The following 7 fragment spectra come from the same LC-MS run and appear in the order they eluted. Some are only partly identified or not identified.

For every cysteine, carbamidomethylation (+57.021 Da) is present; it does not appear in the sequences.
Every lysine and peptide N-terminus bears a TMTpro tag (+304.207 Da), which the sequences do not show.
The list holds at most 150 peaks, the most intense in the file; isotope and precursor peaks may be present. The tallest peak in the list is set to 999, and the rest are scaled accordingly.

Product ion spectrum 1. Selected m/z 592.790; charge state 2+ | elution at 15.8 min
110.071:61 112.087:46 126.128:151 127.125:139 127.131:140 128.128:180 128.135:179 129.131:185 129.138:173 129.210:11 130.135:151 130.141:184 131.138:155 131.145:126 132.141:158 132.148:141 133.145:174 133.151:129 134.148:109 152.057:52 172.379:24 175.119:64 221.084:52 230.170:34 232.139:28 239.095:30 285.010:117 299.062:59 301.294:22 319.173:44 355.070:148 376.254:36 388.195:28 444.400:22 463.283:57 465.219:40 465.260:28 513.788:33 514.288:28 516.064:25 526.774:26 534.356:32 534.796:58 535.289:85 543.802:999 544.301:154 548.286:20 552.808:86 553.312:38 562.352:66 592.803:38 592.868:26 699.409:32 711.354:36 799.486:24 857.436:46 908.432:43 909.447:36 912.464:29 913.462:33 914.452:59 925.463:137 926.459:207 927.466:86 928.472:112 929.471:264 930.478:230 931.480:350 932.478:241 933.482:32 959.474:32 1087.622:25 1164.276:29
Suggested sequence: ASVHS(ph)SGR (prob. 0.95)
Protein's organism: Homo sapiens | Residues the ladder does not order: none
Identified fragments: y1+ 175.119; y2+ 232.139; y3+ 319.173; b1+ 376.254; b2+ 463.283; b3+ 562.352; b4+ 699.409; y4-H3PO4+ 388.195; y7-H3PO4+ 711.354; a3+ 534.356; parent-H3PO4++ 543.802; Imm-H 110.071; Imm-R-NH3 112.087; tag reporter 126.128; tag reporter 127.125; tag reporter 127.131; tag reporter 128.128; tag reporter 128.135; tag reporter 129.131; tag reporter 129.138; tag reporter 130.135; tag reporter 130.141; tag reporter 131.138; tag reporter 131.145; tag reporter 132.141; tag reporter 132.148; tag reporter 133.145; tag reporter 133.151; tag reporter 134.148; parent-H3PO4++ iso1 544.301

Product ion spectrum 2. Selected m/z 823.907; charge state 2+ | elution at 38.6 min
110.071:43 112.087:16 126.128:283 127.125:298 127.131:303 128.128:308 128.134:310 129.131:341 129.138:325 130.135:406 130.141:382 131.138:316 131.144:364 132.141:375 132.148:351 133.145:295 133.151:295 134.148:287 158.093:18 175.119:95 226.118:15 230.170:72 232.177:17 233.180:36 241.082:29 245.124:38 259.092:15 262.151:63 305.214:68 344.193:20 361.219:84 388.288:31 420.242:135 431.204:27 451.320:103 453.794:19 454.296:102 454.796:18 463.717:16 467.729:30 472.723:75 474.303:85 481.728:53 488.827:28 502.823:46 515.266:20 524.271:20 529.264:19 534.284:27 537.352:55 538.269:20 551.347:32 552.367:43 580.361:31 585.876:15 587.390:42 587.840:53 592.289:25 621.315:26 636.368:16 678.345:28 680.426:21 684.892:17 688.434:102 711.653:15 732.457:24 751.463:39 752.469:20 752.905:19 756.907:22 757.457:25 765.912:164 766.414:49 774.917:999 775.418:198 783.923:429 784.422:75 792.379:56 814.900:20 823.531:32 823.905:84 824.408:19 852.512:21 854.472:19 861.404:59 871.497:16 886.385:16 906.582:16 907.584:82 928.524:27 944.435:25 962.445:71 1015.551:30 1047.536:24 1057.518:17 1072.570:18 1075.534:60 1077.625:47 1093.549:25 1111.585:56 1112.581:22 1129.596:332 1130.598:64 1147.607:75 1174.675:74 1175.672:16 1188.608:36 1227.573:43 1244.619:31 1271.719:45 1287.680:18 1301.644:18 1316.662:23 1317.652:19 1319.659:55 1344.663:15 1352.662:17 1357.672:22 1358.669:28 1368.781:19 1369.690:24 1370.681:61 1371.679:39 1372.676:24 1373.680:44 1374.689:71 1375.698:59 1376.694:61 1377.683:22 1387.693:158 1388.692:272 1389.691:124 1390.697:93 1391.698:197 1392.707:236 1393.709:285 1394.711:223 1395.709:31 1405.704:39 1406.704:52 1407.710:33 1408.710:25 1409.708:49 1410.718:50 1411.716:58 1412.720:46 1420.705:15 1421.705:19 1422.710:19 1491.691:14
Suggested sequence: DGGSGNS(ph)TIIVSR (prob. 0.98)
Protein's organism: Homo sapiens | Residues the ladder does not order: G5-N6
Identified fragments: y1+ 175.119; y2+ 262.151; y3+ 361.219; y4+ 474.303; y5+ 587.390; y6+ 688.434; y12+ 1227.573; b1+ 420.242; b3+ 534.284; b4+ 621.315; b6+ 792.379; y1-NH3+ 158.093; y2-NH3+ 245.124; y3-NH3+ 344.193; y7-H3PO4+ 757.457; y8-H3PO4+ 871.497; y9-H3PO4+ 928.524; y10-H3PO4+ 1015.551; y11-H3PO4+ 1072.570; y12-H3PO4+ 1129.596; b7-H3PO4+ 861.404; b8-H3PO4+ 962.445; b9-H3PO4+ 1075.534; b10-H3PO4+ 1188.608; b11-H3PO4+ 1287.680; parent-H3PO4++ 774.917; parent-H2O++ 814.900; parent++ 823.905; Imm-R-NH3 112.087; tag ion 305.214; tag reporter 126.128; tag reporter 127.125; tag reporter 127.131; tag reporter 128.128; tag reporter 128.134; tag reporter 129.131; tag reporter 129.138; tag reporter 130.135; tag reporter 130.141; tag reporter 131.138; tag reporter 131.144; tag reporter 132.141; tag reporter 132.148; tag reporter 133.145; tag reporter 133.151; tag reporter 134.148; parent-H3PO4++ iso1 775.418; parent++ iso1 824.408; y12-H3PO4+ iso1 1130.598

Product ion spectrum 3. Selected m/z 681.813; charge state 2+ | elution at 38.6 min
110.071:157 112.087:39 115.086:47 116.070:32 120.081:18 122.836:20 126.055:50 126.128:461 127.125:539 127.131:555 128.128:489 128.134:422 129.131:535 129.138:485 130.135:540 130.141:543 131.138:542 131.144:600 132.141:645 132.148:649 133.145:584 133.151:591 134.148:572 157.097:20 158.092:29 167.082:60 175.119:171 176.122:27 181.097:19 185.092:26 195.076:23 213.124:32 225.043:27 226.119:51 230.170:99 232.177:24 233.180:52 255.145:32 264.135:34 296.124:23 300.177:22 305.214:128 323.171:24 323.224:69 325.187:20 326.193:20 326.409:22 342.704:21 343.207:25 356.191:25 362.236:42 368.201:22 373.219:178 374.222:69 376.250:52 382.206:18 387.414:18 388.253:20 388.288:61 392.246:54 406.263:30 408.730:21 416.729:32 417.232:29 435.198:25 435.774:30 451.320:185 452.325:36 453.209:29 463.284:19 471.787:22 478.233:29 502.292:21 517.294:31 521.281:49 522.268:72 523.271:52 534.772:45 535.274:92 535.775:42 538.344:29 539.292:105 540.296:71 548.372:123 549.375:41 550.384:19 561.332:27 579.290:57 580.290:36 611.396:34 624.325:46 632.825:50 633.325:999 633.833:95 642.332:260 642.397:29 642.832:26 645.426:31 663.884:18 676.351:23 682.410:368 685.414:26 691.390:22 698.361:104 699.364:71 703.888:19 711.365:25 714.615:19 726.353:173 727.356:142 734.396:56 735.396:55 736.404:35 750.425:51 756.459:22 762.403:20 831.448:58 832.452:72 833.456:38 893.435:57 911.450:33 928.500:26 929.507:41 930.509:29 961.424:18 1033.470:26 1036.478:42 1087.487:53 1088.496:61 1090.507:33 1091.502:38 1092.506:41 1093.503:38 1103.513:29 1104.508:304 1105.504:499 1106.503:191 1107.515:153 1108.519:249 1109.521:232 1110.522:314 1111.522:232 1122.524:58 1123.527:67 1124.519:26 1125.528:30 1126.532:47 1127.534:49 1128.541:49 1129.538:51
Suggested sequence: GCGFPS(ph)PTR (prob. 0.90)
Protein's organism: Homo sapiens | Residues the ladder does not order: P5-S6, P7-T8
Identified fragments: y1+ 175.119; y3+ 373.219; b1+ 362.236; b2+ 522.268; b3+ 579.290; b4+ 726.353; y1-NH3+ 158.092; y3-NH3+ 356.191; y5-H3PO4+ 539.292; a4+ 698.361; parent-H3PO4++ 632.825; Imm-R-NH3 112.087; Imm-F 120.081; tag ion 305.214; tag reporter 126.128; tag reporter 127.125; tag reporter 127.131; tag reporter 128.128; tag reporter 128.134; tag reporter 129.131; tag reporter 129.138; tag reporter 130.135; tag reporter 130.141; tag reporter 131.138; tag reporter 131.144; tag reporter 132.141; tag reporter 132.148; tag reporter 133.145; tag reporter 133.151; tag reporter 134.148; y1+ iso1 176.122; y3+ iso1 374.222; b2+ iso1 523.271; y5-H3PO4+ iso1 540.296; b3+ iso1 580.290; a4+ iso1 699.364; b4+ iso1 727.356

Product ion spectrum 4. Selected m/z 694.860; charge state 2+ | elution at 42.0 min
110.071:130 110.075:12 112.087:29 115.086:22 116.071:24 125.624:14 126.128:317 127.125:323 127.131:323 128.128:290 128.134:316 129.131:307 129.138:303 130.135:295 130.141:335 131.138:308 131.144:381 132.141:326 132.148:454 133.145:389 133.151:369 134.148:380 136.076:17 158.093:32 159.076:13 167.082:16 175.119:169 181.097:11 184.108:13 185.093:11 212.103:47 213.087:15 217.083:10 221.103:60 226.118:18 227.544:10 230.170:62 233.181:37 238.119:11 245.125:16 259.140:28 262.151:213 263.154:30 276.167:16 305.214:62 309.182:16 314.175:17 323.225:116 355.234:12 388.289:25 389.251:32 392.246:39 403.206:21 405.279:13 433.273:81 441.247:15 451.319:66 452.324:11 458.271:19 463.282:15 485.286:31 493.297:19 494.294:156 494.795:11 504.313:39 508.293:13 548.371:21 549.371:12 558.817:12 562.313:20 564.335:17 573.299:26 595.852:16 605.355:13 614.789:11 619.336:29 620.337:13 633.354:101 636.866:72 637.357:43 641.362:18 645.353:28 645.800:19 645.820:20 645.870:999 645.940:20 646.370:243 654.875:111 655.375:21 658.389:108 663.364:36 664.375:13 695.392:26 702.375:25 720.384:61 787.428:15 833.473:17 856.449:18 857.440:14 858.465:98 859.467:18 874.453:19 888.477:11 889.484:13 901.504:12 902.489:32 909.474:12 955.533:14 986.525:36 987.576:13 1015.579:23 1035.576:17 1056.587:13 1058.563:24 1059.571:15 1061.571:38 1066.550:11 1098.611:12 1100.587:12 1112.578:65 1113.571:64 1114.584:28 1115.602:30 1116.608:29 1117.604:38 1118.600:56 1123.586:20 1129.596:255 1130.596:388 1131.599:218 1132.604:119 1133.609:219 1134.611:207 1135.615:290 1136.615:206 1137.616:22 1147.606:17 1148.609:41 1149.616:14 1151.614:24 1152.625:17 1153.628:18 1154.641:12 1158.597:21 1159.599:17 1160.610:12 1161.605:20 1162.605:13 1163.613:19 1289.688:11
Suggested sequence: QAESLS(ph)LTR (prob. 0.99)
Protein's organism: Homo sapiens | Residues the ladder does not order: none
Identified fragments: y1+ 175.119; y2+ 276.167; y3+ 389.251; b1+ 433.273; b2+ 504.313; b3+ 633.354; b4+ 720.384; b5+ 833.473; y1-NH3+ 158.093; y2-NH3+ 259.140; y4-H3PO4+ 458.271; y6-H3PO4+ 658.389; y7-H3PO4+ 787.428; y8-H3PO4+ 858.465; b4-H2O+ 702.375; b6-H3PO4+ 902.489; b7-H3PO4+ 1015.579; a1+ 405.279; a3+ 605.355; parent-H3PO4++ 645.870; Imm-R-NH3 112.087; tag ion 305.214; tag reporter 126.128; tag reporter 127.125; tag reporter 127.131; tag reporter 128.128; tag reporter 128.134; tag reporter 129.131; tag reporter 129.138; tag reporter 130.135; tag reporter 130.141; tag reporter 131.138; tag reporter 131.144; tag reporter 132.141; tag reporter 132.148; tag reporter 133.145; tag reporter 133.151; tag reporter 134.148; parent-H3PO4++ iso1 646.370; y8-H3PO4+ iso1 859.467

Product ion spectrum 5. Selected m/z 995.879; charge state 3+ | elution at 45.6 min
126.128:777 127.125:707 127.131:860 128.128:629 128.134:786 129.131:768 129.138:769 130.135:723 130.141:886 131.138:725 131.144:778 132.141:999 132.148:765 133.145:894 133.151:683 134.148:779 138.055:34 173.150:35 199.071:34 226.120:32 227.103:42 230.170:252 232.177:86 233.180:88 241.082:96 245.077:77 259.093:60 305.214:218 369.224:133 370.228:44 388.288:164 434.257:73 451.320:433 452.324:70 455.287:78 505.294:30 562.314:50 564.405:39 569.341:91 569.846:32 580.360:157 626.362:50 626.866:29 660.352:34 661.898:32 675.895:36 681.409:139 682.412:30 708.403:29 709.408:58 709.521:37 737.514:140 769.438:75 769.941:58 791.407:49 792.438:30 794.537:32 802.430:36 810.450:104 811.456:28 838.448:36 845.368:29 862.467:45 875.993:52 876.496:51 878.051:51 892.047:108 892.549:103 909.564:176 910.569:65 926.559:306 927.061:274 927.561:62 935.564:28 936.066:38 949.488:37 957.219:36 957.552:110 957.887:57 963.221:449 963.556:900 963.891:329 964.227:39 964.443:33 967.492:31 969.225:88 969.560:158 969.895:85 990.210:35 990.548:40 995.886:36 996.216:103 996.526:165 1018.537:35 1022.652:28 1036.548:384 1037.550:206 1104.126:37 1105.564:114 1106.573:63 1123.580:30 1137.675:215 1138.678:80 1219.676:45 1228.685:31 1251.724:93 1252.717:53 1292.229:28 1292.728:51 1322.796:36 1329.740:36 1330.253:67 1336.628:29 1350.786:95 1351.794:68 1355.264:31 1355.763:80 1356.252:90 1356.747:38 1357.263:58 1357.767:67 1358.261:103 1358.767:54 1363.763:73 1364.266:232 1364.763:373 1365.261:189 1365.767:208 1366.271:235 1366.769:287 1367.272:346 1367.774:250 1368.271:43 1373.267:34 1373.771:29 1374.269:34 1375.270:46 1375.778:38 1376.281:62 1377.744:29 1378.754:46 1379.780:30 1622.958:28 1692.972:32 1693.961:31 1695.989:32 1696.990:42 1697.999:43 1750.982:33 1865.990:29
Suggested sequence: KGDIDNVKS(ph)PEETEK (prob. 0.99)
Protein's organism: Homo sapiens | Residues the ladder does not order: P10-E11
Identified fragments: y1+ 451.320; y2+ 580.360; y3+ 681.409; y4+ 810.450; y6+ 1036.548; b1+ 737.514; b2+ 794.537; b3+ 909.564; b3++ 455.287; b4+ 1022.652; b5+ 1137.675; b5++ 569.341; b6+ 1251.724; b6++ 626.362; b7+ 1350.786; b7++ 675.895; b8++ 892.047; y4-H2O+ 792.438; y6-H2O+ 1018.537; y7-H3PO4+ 1105.564; y8-H3PO4++ 769.438; y10-H3PO4+ 1750.982; y10-H3PO4++ 875.993; b9-H3PO4++ 926.559; b12-H3PO4++ 1104.126; a1+ 709.521; a7+ 1322.796; parent-H3PO4+++ 963.221; parent-NH3+++ 990.210; parent+++ 995.886; internal PE 227.103; internal EE-H2O 241.082; internal EE 259.093; tag ion 305.214; tag reporter 126.128; tag reporter 127.125; tag reporter 127.131; tag reporter 128.128; tag reporter 128.134; tag reporter 129.131; tag reporter 129.138; tag reporter 130.135; tag reporter 130.141; tag reporter 131.138; tag reporter 131.144; tag reporter 132.141; tag reporter 132.148; tag reporter 133.145; tag reporter 133.151; tag reporter 134.148; y1+ iso1 452.324; b5++ iso1 569.846; b6++ iso1 626.866; y3+ iso1 682.412; y8-H3PO4++ iso1 769.941; y4+ iso1 811.456; y10-H3PO4++ iso1 876.496; b8++ iso1 892.549; b3+ iso1 910.569; b9-H3PO4++ iso1 927.061; b9-H3PO4++ iso2 927.561; parent-H3PO4+++ iso1 963.556; parent-H3PO4+++ iso2 963.891; parent-H3PO4+++ iso3 964.227; parent-NH3+++ iso1 990.548; parent+++ iso1 996.216; y6+ iso1 1037.550; y7-H3PO4+ iso1 1106.573; b5+ iso1 1138.678; b6+ iso1 1252.717; b7+ iso1 1351.794

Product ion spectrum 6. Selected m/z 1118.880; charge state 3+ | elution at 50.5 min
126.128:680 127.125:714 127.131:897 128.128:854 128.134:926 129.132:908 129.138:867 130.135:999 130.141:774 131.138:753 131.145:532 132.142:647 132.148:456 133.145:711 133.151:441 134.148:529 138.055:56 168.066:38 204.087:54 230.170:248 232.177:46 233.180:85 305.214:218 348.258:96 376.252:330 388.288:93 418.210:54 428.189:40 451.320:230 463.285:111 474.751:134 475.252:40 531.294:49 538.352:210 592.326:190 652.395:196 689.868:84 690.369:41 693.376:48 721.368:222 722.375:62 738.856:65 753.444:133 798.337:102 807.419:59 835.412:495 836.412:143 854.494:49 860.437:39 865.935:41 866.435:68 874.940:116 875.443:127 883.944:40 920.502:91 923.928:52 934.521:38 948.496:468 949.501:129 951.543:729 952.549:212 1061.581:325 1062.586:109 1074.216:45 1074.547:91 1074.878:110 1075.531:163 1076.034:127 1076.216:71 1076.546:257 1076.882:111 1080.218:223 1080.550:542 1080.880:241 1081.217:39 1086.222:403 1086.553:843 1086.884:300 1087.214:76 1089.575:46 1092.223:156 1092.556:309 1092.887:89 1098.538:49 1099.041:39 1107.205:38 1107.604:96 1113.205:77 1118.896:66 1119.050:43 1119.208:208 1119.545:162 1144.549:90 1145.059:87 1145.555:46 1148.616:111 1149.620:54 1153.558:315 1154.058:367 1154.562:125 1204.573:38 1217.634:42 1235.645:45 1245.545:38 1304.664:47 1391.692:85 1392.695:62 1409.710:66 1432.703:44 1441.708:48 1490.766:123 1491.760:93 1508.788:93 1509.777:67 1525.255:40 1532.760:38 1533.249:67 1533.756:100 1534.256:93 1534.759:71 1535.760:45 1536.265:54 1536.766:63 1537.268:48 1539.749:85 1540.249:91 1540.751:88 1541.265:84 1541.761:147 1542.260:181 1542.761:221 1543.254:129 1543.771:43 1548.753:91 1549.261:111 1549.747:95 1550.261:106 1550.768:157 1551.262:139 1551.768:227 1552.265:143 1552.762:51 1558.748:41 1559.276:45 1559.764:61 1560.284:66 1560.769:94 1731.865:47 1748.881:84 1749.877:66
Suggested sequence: ASEENLLSSSSVPSADRDSS(ph)PTTNSK (prob. 0.95)
Protein's organism: Homo sapiens | Residues the ladder does not order: P13-D16, R17-D18, S19-S20
Identified fragments: y1+ 451.320; y2+ 538.352; y3+ 652.395; y4+ 753.444; y5+ 854.494; y6+ 951.543; y10++ 738.856; y14++ 923.928; b1+ 376.252; b2+ 463.285; b3+ 592.326; b4+ 721.368; b5+ 835.412; b6+ 948.496; b7+ 1061.581; b8+ 1148.616; b9+ 1235.645; b11+ 1409.710; b12+ 1508.788; b18++ 1075.531; y6-NH3+ 934.521; y8-H3PO4+ 1107.604; y10-H3PO4++ 689.868; y14-H3PO4+ 1748.881; y14-H3PO4++ 874.940; y19-H3PO4++ 1098.538; b9-H2O+ 1217.634; b10-H2O+ 1304.664; b11-H2O+ 1391.692; b12-H2O+ 1490.766; b20-H3PO4++ 1153.558; a1+ 348.258; a4+ 693.376; a5+ 807.419; a6+ 920.502; parent-H3PO4+++ 1086.222; parent-NH3+++ 1113.205; tag ion 305.214; tag reporter 126.128; tag reporter 127.125; tag reporter 127.131; tag reporter 128.128; tag reporter 128.134; tag reporter 129.132; tag reporter 129.138; tag reporter 130.135; tag reporter 130.141; tag reporter 131.138; tag reporter 131.145; tag reporter 132.142; tag reporter 132.148; tag reporter 133.145; tag reporter 133.151; tag reporter 134.148; y10-H3PO4++ iso1 690.369; b4+ iso1 722.375; b5+ iso1 836.412; y14-H3PO4++ iso1 875.443; b6+ iso1 949.501; y6+ iso1 952.549; b7+ iso1 1062.586; b18++ iso1 1076.034; parent-H3PO4+++ iso1 1086.553; parent-H3PO4+++ iso2 1086.884; parent-H3PO4+++ iso3 1087.214; y19-H3PO4++ iso1 1099.041; b8+ iso1 1149.620; b20-H3PO4++ iso1 1154.058; b20-H3PO4++ iso2 1154.562; b11-H2O+ iso1 1392.695; b12-H2O+ iso1 1491.760; y14-H3PO4+ iso1 1749.877

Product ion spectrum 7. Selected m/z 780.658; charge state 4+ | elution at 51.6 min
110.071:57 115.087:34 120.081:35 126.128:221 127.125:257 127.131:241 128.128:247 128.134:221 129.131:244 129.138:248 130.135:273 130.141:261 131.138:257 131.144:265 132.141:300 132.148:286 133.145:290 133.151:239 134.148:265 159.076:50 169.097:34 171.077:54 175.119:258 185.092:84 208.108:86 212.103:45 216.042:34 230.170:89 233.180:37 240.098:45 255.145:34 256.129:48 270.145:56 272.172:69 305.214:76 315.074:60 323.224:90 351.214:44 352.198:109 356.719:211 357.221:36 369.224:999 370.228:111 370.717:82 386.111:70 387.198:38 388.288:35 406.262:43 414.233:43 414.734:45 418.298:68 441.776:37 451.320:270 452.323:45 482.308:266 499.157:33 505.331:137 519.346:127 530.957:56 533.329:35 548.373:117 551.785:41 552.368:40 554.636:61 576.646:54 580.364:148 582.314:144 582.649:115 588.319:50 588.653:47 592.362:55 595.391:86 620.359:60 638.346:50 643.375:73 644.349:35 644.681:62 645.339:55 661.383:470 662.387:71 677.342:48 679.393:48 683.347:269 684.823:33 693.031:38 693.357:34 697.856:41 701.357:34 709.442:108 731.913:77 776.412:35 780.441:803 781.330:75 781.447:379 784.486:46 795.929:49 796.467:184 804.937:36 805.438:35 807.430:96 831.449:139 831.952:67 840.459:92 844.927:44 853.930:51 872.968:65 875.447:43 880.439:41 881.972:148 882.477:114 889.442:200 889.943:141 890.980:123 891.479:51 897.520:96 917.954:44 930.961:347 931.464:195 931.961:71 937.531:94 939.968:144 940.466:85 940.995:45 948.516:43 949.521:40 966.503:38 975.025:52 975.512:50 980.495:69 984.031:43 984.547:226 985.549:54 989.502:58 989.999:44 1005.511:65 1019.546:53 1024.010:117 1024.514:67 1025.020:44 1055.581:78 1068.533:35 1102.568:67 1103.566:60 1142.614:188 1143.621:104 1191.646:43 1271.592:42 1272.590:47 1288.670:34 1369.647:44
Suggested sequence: TVSSPPTS(ph)PRPGSAATVSASTSNIIPPR (prob. 0.60) or TVSSPPT(ph)SPRPGSAATVSASTSNIIPPR (prob. 0.15) or TVSS(ph)PPTSPRPGSAATVSASTSNIIPPR (prob. 0.15)
Protein's organism: Homo sapiens
Identified fragments for the first candidate: y1+ 175.119; y2+ 272.172; y3+ 369.224; y4+ 482.308; y5+ 595.391; y6+ 709.442; y7+ 796.467; y8+ 897.520; y9+ 984.547; y10+ 1055.581; y11+ 1142.614; b1+ 406.262; b2+ 505.331; b3+ 592.362; b4+ 679.393; b10++ 697.856; b14++ 853.930; b15++ 889.442; b16++ 939.968; b17++ 989.502; b19++ 1068.533; y2-NH3+ 255.145; y3-H2O+ 351.214; y3-NH3+ 352.198; b4-H2O+ 661.383; b14-H3PO4++ 804.937; b14-H2O++ 844.927; b15-H3PO4++ 840.459; b15-H2O++ 880.439; b16-H3PO4++ 890.980; b16-H2O++ 930.961; b17-H2O++ 980.495; b18-H3PO4++ 984.031; b18-H2O++ 1024.010; b19-H3PO4++ 1019.546; internal SA 159.076; internal SP 185.092; tag ion 305.214; tag reporter 126.128; tag reporter 127.125; tag reporter 127.131; tag reporter 128.128; tag reporter 128.134; tag reporter 129.131; tag reporter 129.138; tag reporter 130.135; tag reporter 130.141; tag reporter 131.138; tag reporter 131.144; tag reporter 132.141; tag reporter 132.148; tag reporter 133.145; tag reporter 133.151; tag reporter 134.148; y3+ iso1 370.228; b4-H2O+ iso1 662.387; b14-H3PO4++ iso1 805.438; b15++ iso1 889.943; b16-H3PO4++ iso1 891.479; b16-H2O++ iso1 931.464; b16-H2O++ iso2 931.961; b16++ iso1 940.466; y9+ iso1 985.549; b17++ iso1 989.999; b18-H2O++ iso1 1024.514; b18-H2O++ iso2 1025.020; y11+ iso1 1143.621

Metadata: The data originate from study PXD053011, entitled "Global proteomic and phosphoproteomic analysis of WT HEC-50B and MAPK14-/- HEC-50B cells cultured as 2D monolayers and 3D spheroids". Taxon: Homo sapiens. The study asks how 3D spheroid culture, which mimics malignant peritoneal effusion, changes the proteome and phosphoproteome of high grade endometrial carcinoma cells, and whether the kinase MAPK14 (p38a) is needed for these changes. Wild type and MAPK14 knockout HEC-50B cells were grown as 2D monolayers or 3D spheroids for 12 days in biological triplicate, then TMTpro 16plex labelled and pooled. These runs are the phosphopeptide-enriched fractions of the pooled plex. Sample conditions: strain: HEC-50B; material: cells; time: 12 days culture; extract: phosphopeptides (Fe-NTA enrichment); mixed conditions: wild type and MAPK14 knockout, 2D monolayer and 3D spheroid; fraction: 1. The proteins were cleaved with trypsin. MS instrument: Orbitrap Exploris 480 | fragmentation: HCD.